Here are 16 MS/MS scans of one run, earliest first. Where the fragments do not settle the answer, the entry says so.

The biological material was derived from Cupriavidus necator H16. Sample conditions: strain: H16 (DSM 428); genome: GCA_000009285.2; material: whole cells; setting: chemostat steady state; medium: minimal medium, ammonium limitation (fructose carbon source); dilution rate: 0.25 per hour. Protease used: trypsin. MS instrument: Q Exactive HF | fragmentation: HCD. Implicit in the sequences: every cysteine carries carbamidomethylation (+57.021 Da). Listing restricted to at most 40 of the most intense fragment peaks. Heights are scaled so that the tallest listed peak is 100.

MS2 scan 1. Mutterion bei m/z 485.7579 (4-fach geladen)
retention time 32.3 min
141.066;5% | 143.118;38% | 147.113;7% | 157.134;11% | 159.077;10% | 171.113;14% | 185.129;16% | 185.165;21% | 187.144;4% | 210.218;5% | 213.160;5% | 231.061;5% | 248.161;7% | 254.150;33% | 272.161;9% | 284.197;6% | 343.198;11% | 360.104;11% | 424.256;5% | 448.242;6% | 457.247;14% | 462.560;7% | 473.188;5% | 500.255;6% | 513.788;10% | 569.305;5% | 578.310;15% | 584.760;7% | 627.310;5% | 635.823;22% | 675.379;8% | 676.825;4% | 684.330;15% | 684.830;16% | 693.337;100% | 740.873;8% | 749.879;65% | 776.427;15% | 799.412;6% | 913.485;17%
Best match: GTLAVLN(deam)DEIHTGRDVTK, near certain, 99%
Explained intensity: 97%
Order not fixed by the main ion series: G1-T2, G13-V16
Fragment annotation: y1+ at 147.113, y2+ at 248.161, y6+ at 675.379, y7+ at 776.427, y8+ at 913.485, y8++ at 457.247, y9++ at 513.788, y10++ at 578.310, y11++ at 635.823, y12++ at 693.337, y12+++ at 462.560, y13++ at 749.879, y13+++ at 500.255, y14++ at 799.412, b2+ at 159.077, b3+ at 272.161, b4+ at 343.198, y8-H2O++ at 448.242, y10-H2O++ at 569.305, y11-NH3++ at 627.310, y12-H2O++ at 684.330, y12-NH3++ at 684.830, y13-H2O++ at 740.873, b2-H2O+ at 141.066, b3-H2O+ at 254.150, b5-H2O+ at 424.256, int. AV-CO at 143.118, int. LA-CO at 157.134, int. AV at 171.113, int. LA at 185.129, int. VL-CO at 185.165, int. VL at 213.160, int. N(deam)D at 231.061, int. LAV at 284.197, int. N(deam)DE at 360.104, int. LN(deam)DE at 473.188

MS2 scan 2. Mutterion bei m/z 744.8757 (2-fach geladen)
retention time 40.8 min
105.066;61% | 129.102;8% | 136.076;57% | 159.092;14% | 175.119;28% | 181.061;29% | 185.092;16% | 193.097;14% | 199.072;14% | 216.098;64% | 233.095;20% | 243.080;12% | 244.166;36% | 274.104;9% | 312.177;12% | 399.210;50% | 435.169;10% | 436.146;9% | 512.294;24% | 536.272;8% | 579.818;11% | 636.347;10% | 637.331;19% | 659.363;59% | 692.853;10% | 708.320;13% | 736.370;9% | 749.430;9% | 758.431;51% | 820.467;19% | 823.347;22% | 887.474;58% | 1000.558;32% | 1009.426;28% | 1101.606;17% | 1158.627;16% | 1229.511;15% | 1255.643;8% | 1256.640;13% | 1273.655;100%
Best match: SQN(deam)GTLEVFISHR, near certain, 99%
Explained intensity: 58%
Order not fixed by the main ion series: S1-Q2
Fragment annotation: y1+ at 175.119, y2+ at 312.177, y3+ at 399.210, y4+ at 512.294, y5+ at 659.363, y6+ at 758.431, y7+ at 887.474, y8+ at 1000.558, y9+ at 1101.606, y10+ at 1158.627, y10++ at 579.818, y11+ at 1273.655, y11++ at 637.331, b2+ at 216.098, y11-H2O+ at 1255.643, y12-NH3++ at 692.853, b2-NH3+ at 199.072, parent-NH3++ at 736.370, int. N(deam)GT at 274.104

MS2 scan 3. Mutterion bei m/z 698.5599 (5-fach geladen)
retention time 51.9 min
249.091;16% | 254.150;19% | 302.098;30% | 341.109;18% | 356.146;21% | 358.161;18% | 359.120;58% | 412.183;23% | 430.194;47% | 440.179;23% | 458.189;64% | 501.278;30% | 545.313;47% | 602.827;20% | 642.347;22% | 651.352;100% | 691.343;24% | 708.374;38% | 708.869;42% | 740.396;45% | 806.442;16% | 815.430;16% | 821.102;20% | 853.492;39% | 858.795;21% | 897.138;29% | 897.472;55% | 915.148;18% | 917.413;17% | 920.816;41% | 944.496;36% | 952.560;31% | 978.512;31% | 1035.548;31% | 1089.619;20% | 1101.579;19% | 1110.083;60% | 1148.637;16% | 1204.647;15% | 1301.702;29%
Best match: DGEGVVTAADIELPHDVEIINPN(deam)HVIAHLSAGGK, very likely, 90%
Explained intensity: 76%
Order not fixed by the main ion series: D1-E3, V6-T7, E12-L13, P14-I20, I26-K34
Fragment annotation: y9+ at 853.492, y10+ at 952.560, y11+ at 1089.619, y11++ at 545.313, y12+ at 1204.647, y12++ at 602.827, y13+ at 1301.702, y13++ at 651.352, y14++ at 708.374, y21++ at 1110.083, y23+++ at 821.102, y24+++ at 858.795, y25+++ at 897.138, y26+++ at 920.816, y27+++ at 944.496, b3+ at 302.098, b4+ at 359.120, b5+ at 458.189, y13-H2O++ at 642.347, y21-NH3++ at 1101.579, b4-H2O+ at 341.109, b5-H2O+ at 440.179, a5+ at 430.194, int. DIE at 358.161, int. PHDVEI at 691.343, y14++ iso1 at 708.869, y25+++ iso1 at 897.472

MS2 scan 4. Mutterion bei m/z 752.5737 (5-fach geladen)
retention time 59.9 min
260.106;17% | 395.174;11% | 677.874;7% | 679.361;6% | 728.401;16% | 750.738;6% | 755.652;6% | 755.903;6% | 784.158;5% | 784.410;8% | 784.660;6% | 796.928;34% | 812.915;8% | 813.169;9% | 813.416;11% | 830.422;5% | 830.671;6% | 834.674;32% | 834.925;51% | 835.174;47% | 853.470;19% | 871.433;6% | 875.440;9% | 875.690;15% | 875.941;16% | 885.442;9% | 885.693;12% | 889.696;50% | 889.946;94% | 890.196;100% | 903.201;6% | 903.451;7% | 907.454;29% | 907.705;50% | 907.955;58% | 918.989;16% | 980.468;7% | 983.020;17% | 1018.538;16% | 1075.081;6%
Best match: MAGYSDDQNRADALTLAQMLHTIWSCPRPVIAR at M+1, very likely, 90%
Explained intensity: 19%
Order not fixed by the main ion series: M1-G3, Y4-L14, I23-R33
Fragment annotation: y11++ at 677.874, y12++ at 728.401, y13++ at 796.928, y14++ at 853.470, y15++ at 918.989, y16++ at 983.020, y17++ at 1018.538, y17+++ at 679.361, y18++ at 1075.081, y19+++ at 750.738, b3+ at 260.106

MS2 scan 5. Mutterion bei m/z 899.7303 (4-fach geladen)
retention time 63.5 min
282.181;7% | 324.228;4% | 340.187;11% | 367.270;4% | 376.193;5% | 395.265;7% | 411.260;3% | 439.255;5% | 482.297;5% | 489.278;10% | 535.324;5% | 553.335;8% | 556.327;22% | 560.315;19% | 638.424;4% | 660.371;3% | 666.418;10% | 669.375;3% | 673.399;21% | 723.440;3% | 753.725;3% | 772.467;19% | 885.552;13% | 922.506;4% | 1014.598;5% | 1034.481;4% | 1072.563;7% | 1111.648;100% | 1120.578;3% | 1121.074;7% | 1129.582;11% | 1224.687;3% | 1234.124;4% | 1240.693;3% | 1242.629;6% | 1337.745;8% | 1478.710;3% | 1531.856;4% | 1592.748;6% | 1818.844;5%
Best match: APLLSALGTGTEIGLHPGSAWNNPEPEIVLAINSR at M+1, near certain, 99%
Explained intensity: 94%
Order not fixed by the main ion series: A1-L3, T9-I13, G14-H16, P17-A20, W21-N22, N33-R35
Fragment annotation: y3+ at 376.193, y4+ at 489.278, y5+ at 560.315, y6+ at 673.399, y7+ at 772.467, y8+ at 885.552, y9+ at 1014.598, y10+ at 1111.648, y10++ at 556.327, y11+ at 1240.693, y12+ at 1337.745, y12++ at 669.375, b3+ at 282.181, b4+ at 395.265, b5+ at 482.297, b6+ at 553.335, b7+ at 666.418, b8+ at 723.440, b13+ at 1224.687, b16+ at 1531.856, b20++ at 922.506, b22++ at 1072.563, b23++ at 1129.582, b25++ at 1242.629, y12-H2O++ at 660.371, b6-H2O+ at 535.324, b23-H2O++ at 1120.578, b23-NH3++ at 1121.074, b25-NH3++ at 1234.124, a4+ at 367.270, a7+ at 638.424, int. PLL at 324.228, int. PEI at 340.187, int. PLLS at 411.260, int. PEIV at 439.255

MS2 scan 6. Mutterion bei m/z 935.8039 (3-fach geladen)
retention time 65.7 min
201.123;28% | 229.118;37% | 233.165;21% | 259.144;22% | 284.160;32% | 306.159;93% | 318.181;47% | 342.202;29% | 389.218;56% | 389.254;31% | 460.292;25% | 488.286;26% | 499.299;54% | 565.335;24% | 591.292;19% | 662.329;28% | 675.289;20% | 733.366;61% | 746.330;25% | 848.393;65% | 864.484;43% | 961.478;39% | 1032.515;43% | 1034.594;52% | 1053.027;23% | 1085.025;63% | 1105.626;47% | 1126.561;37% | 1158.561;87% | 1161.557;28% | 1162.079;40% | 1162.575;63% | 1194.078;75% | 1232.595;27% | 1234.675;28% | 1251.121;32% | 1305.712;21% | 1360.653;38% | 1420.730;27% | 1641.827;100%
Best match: VGFLAFGSM(ox)VHPALGAAEALDAAVADMR at M+2, near certain, 99%
Explained intensity: 69%
Order not fixed by the main ion series: V1-L4, G7-H11, P12-L14, G15-A16, V24-D26, M27-R28
Fragment annotation: y2+ at 306.159, y5+ at 591.292, y6+ at 662.329, y7+ at 733.366, y8+ at 848.393, y9+ at 961.478, y10+ at 1032.515, y11+ at 1161.557, y12+ at 1232.595, y14+ at 1360.653, y17+ at 1641.827, y22++ at 1085.025, y23++ at 1158.561, y24++ at 1194.078, b5+ at 488.286, b11+ at 1162.575, y22-CH4SO++ at 1053.027, y23-CH4SO++ at 1126.561, y24-CH4SO++ at 1162.079, a5+ at 460.292, int. LD-CO at 201.123, int. LD at 229.118, int. GFL at 318.181, int. GFLA at 389.218

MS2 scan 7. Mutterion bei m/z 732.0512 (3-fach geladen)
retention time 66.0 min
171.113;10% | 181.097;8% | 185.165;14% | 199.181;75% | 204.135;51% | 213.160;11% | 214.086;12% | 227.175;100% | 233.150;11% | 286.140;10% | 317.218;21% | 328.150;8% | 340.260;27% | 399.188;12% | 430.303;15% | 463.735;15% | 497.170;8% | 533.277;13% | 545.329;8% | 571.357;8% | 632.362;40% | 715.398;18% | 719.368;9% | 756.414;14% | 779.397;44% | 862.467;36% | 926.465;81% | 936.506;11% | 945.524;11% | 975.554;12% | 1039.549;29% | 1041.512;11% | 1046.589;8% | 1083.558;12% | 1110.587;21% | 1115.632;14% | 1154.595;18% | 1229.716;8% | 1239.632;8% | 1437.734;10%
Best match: ILIVDDSPTEALFM(ox)SDLLGK at M+1, near certain, 99%
Explained intensity: 89%
Order not fixed by the main ion series: V4-S7, P8-T9, G19-K20
Fragment annotation: y2+ at 204.135, y3+ at 317.218, y4+ at 430.303, y5+ at 545.329, y6+ at 632.362, y7+ at 779.397, y8+ at 926.465, y8++ at 463.735, y9+ at 1039.549, y10+ at 1110.587, y11+ at 1239.632, y13+ at 1437.734, y13++ at 719.368, b2+ at 227.175, b3+ at 340.260, b7+ at 756.414, b10+ at 1083.558, b11+ at 1154.595, y7-CH4SO+ at 715.398, y8-CH4SO+ at 862.467, y9-CH4SO+ at 975.554, y10-CH4SO+ at 1046.589, b9-H2O+ at 936.506, a2+ at 199.181, int. LG at 171.113, int. IV-CO at 185.165, int. IV at 213.160, int. SPT at 286.140, int. PTE at 328.150, int. PTEA at 399.188, int. FM(ox)SD at 497.170

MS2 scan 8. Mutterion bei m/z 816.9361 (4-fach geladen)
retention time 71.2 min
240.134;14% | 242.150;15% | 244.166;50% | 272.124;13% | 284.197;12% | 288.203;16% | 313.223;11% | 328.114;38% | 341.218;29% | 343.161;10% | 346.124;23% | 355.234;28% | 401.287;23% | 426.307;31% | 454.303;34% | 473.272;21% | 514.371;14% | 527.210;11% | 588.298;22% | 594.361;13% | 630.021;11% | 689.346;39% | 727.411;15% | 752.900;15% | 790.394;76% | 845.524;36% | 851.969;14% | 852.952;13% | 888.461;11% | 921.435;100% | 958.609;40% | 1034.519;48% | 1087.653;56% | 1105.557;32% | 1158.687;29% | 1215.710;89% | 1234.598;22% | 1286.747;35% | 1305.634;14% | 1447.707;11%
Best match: LVAGLPAAIANAKPDNWLAAAEAIMTTDTQPK at M+2, very likely, 90%
Explained intensity: 55%
Order not fixed by the main ion series: L1-A3, P6-W17, T29-Q30, P31-K32
Fragment annotation: y2+ at 244.166, y4+ at 473.272, y5+ at 588.298, y6+ at 689.346, y7+ at 790.394, y8+ at 921.435, y9+ at 1034.519, y10+ at 1105.557, y11+ at 1234.598, y12+ at 1305.634, y14+ at 1447.707, b3+ at 284.197, b4+ at 341.218, b5+ at 454.303, b17++ at 851.969, a4+ at 313.223, a5+ at 426.307, int. PAA at 240.134, int. AGL at 242.150, int. AAE at 272.124, int. AAAE at 343.161

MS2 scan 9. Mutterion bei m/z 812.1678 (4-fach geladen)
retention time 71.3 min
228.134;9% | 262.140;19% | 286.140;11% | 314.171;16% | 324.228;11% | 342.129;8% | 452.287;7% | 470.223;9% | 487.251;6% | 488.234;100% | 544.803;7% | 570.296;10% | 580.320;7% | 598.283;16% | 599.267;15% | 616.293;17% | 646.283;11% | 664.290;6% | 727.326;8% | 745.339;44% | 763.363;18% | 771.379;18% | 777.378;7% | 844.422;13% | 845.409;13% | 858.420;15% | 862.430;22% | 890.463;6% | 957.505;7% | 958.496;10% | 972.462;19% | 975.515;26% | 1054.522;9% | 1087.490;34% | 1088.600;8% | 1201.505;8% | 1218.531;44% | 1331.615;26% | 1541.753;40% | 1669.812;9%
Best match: VVDFSNTVIIATSNLGAPIIMDNLEQPEDK at M+2, near certain, 99%
Explained intensity: 89%
Order not fixed by the main ion series: V1-D3, F4-T7, A11-L15, G16-A17, P18-I19, P27-E28, D29-K30
Fragment annotation: y2+ at 262.140, y4+ at 488.234, y5+ at 616.293, y6+ at 745.339, y7+ at 858.420, y8+ at 972.462, y9+ at 1087.490, y10+ at 1218.531, y11+ at 1331.615, y13+ at 1541.753, y13++ at 771.379, y15+ at 1669.812, b3+ at 314.171, b7+ at 763.363, b8+ at 862.430, b9+ at 975.515, b10+ at 1088.600, y4-H2O+ at 470.223, y5-H2O+ at 598.283, y5-NH3+ at 599.267, y6-H2O+ at 727.326, y10-NH3+ at 1201.505, b8-H2O+ at 844.422, b8-NH3+ at 845.409, b9-H2O+ at 957.505, b9-NH3+ at 958.496, int. NL at 228.134, int. PII at 324.228, int. PED at 342.129, int. PIIMD at 570.296

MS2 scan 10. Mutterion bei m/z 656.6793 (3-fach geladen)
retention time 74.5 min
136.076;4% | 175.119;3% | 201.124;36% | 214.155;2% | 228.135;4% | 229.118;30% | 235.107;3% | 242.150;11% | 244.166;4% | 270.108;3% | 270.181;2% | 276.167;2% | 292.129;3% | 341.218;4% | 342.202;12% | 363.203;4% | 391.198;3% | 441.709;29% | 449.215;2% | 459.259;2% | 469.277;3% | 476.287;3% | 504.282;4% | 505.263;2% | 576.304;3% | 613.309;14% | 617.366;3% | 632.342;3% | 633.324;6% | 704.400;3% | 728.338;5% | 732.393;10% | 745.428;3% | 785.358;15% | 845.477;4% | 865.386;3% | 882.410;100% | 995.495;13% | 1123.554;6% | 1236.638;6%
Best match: DLLYAGVLQLPGDFW(kyn)TR, very likely, 90%
Explained intensity: 92%
Order not fixed by the main ion series: D1-L2, F14-W15
Fragment annotation: y1+ at 175.119, y2+ at 276.167, y4+ at 613.309, y5+ at 728.338, y6+ at 785.358, y7+ at 882.410, y7++ at 441.709, y8+ at 995.495, y9+ at 1123.554, y10+ at 1236.638, b2+ at 229.118, b3+ at 342.202, b4+ at 505.263, b5+ at 576.304, b6+ at 633.324, b7+ at 732.393, b8+ at 845.477, y3-NH3+ at 449.215, y7-NH3+ at 865.386, a2+ at 201.124, a7+ at 704.400, int. LQ-CO at 214.155, int. AGV at 228.135, int. YA at 235.107, int. LQ at 242.150, int. PGD at 270.108, int. GVL at 270.181, int. W(kyn)T at 292.129, int. VLQ at 341.218, int. YAGV at 391.198, imm. Y at 136.076

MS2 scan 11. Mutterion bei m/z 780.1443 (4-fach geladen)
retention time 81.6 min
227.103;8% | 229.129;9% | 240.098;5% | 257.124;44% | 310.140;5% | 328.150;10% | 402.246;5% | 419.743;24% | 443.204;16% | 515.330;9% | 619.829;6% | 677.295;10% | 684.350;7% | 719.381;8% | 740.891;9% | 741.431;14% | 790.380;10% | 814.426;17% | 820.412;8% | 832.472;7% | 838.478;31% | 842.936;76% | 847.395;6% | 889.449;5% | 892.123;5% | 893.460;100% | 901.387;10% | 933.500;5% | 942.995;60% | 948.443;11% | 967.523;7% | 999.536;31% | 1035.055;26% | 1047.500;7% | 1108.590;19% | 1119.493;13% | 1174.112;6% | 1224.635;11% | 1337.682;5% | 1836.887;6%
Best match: NAAWPETMFALVTGFLERDEPPELGVAR at M+1, near certain, 99%
Explained intensity: 89%
Order not fixed by the main ion series: N1-A3, P5-E6, R18-D19, P22-E23, G25-R28
Fragment annotation: y4+ at 402.246, y5+ at 515.330, y7+ at 741.431, y8+ at 838.478, y8++ at 419.743, y9+ at 967.523, y11++ at 619.829, y12++ at 684.350, y13++ at 740.891, y14++ at 814.426, y15++ at 842.936, y16++ at 893.460, y17++ at 942.995, y18++ at 999.536, y19++ at 1035.055, y20++ at 1108.590, y21++ at 1174.112, y22++ at 1224.635, y24++ at 1337.682, y24+++ at 892.123, b3+ at 257.124, b4+ at 443.204, b8+ at 901.387, b10+ at 1119.493, b3-NH3+ at 240.098, a3+ at 229.129, int. PE at 227.103, int. PET-H2O at 310.140, int. PET at 328.150, int. PETMFA at 677.295

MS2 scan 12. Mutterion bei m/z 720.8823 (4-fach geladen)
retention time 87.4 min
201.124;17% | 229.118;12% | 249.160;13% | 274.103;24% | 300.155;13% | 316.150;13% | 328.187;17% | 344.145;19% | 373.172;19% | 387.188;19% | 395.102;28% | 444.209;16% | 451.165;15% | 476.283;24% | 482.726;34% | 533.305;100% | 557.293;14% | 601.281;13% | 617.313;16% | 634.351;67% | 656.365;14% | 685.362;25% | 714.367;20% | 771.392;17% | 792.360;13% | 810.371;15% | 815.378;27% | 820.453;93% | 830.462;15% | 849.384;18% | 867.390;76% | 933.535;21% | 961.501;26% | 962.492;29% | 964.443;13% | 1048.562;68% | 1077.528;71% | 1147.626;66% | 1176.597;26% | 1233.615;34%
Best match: LYGSM(ox)ELGPLVGLSDAIVDLVSTGSTLR at M+1, very likely, 90%
Explained intensity: 72%
Order not fixed by the main ion series: L1-L7, L13-I17, V21-S22, S25-R28
Fragment annotation: y4+ at 476.283, y5+ at 533.305, y6+ at 634.351, y8+ at 820.453, y9+ at 933.535, y10+ at 1048.562, y11+ at 1147.626, b7+ at 810.371, b8+ at 867.390, b9+ at 964.443, b10+ at 1077.528, b11+ at 1176.597, b12+ at 1233.615, b7-H2O+ at 792.360, b8-H2O+ at 849.384, a2+ at 249.160, int. LS at 201.124, int. DL at 229.118, int. SDA at 274.103, int. ELG at 300.155, int. LSD at 316.150, int. IVD at 328.187, int. GLSD at 373.172, int. LSDA at 387.188

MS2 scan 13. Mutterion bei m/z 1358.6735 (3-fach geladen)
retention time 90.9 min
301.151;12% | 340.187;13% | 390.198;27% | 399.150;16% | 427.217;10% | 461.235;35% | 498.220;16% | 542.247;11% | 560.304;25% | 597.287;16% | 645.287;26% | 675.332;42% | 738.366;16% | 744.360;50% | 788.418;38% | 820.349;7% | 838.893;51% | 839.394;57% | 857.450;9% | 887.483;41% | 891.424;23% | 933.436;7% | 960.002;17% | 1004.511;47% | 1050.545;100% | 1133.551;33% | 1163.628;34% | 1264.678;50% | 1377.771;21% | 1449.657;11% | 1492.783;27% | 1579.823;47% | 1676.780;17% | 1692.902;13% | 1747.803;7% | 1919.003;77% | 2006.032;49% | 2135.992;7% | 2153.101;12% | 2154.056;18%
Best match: FPDADVVFIESGGDNLAATFSPELSDLTIYVIDVAGGEK at M+2, near certain, 99%
Explained intensity: 84%
Order not fixed by the main ion series: F1-V6, S11-D14, N15-L16, A18-T19, P22-E23, G36-K39
Fragment annotation: y4+ at 390.198, y5+ at 461.235, y6+ at 560.304, y7+ at 675.332, y8+ at 788.418, y9+ at 887.483, y10+ at 1050.545, y11+ at 1163.628, y12+ at 1264.678, y13+ at 1377.771, y14+ at 1492.783, y15+ at 1579.823, y16+ at 1692.902, y18+ at 1919.003, y18++ at 960.002, y19+ at 2006.032, y20+ at 2153.101, b6+ at 645.287, b7+ at 744.360, b8+ at 891.424, b9+ at 1004.511, b10+ at 1133.551, b14+ at 1449.657, b16+ at 1676.780, b17+ at 1747.803, b21-H2O+ at 2135.992, int. PEL at 340.187, int. PDAD at 399.150, int. SPEL at 427.217, int. PDADV at 498.220, int. PELSD at 542.247, int. PDADVV at 597.287

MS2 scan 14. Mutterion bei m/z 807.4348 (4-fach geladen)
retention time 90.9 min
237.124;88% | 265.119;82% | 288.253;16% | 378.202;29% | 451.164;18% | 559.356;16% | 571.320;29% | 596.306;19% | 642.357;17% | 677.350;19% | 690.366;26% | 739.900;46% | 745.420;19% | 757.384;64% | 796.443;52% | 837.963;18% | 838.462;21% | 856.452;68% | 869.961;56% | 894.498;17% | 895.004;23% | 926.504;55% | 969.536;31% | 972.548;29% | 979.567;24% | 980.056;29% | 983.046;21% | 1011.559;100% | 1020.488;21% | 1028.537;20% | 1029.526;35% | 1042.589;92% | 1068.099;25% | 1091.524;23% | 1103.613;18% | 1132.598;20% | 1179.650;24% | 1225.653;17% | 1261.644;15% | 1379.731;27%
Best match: TYIVEAVDEALGLLM(ox)LVAEHPSLGVTELAR at M+1, near certain, 99%
Explained intensity: 69%
Order not fixed by the main ion series: T1-Y2, V4-A6, D8-E9, A18-E19, P21-L23, G24-R30
Fragment annotation: y7+ at 745.420, y10+ at 1042.589, y11+ at 1179.650, y13+ at 1379.731, y13++ at 690.366, y14++ at 739.900, y15++ at 796.443, y16++ at 869.961, y17++ at 926.504, y18++ at 983.046, y19++ at 1011.559, y20++ at 1068.099, y21++ at 1103.613, y23++ at 1225.653, b2+ at 265.119, b3+ at 378.202, b6+ at 677.350, b9+ at 1020.488, b10+ at 1091.524, y5-H2O+ at 571.320, y16-CH4SO++ at 837.963, y17-CH4SO++ at 894.498, a2+ at 237.124, y16-CH4SO++ iso1 at 838.462, y17-CH4SO++ iso1 at 895.004

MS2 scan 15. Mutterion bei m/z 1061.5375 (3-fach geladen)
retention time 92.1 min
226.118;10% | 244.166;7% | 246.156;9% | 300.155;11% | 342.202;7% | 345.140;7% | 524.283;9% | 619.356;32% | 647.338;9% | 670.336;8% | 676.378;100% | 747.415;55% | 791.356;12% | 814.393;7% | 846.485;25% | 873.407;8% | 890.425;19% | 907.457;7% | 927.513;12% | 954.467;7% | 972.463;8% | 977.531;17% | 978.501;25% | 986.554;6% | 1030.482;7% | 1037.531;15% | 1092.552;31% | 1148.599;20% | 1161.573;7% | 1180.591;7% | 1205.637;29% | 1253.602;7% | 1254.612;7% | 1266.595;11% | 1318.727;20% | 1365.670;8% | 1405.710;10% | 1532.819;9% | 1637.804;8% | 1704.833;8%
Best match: ANPQIDQEALDAVIGEIEQGIAM(ox)LN(deam)QTVGK, likely, 80% or ANPQIDQEALDAVIGEIEQGIAM(ox)LNQ(deam)TVGK, long shot, 5%
The site of the modification is ambiguous.
Fragment annotation, assuming the first: y6+ at 647.338, y8+ at 907.457, y9+ at 978.501, y11+ at 1148.599, y13+ at 1405.710, y16+ at 1704.833, b5+ at 524.283, b12+ at 1266.595, b13+ at 1365.670, y8-NH3+ at 890.425, int. ALD at 300.155, int. N(deam)QT at 345.140

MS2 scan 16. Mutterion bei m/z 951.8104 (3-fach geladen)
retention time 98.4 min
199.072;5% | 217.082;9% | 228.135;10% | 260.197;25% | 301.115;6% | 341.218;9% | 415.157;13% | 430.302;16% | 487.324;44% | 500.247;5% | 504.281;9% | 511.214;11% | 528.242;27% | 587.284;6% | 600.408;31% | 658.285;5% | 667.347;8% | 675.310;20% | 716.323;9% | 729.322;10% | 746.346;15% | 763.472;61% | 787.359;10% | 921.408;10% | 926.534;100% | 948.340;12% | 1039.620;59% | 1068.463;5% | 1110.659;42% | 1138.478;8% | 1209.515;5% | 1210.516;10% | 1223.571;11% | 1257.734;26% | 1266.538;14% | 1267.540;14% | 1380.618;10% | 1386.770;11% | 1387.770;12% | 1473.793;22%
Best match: DGQNLFAGN(deam)GYAGLSEFALYYIGGIIK at M+1, very likely, 90%
Explained intensity: 88%
Order not fixed by the main ion series: D1-Q3, G8-Y11, G24-I25, I26-K27
Fragment annotation: y2+ at 260.197, y4+ at 430.302, y5+ at 487.324, y6+ at 600.408, y7+ at 763.472, y8+ at 926.534, y9+ at 1039.620, y10+ at 1110.659, y11+ at 1257.734, y12+ at 1386.770, y13+ at 1473.793, b3+ at 301.115, b4+ at 415.157, b5+ at 528.242, b6+ at 675.310, b7+ at 746.346, b11+ at 1138.478, b12+ at 1209.515, b13+ at 1266.538, b5-NH3+ at 511.214, b6-NH3+ at 658.285, b7-NH3+ at 729.322, a5+ at 500.247, int. SE-H2O at 199.072, int. SE at 217.082, int. NL at 228.135, int. IGGI at 341.218, b12+ iso1 at 1210.516, b13+ iso1 at 1267.540, y12+ iso1 at 1387.770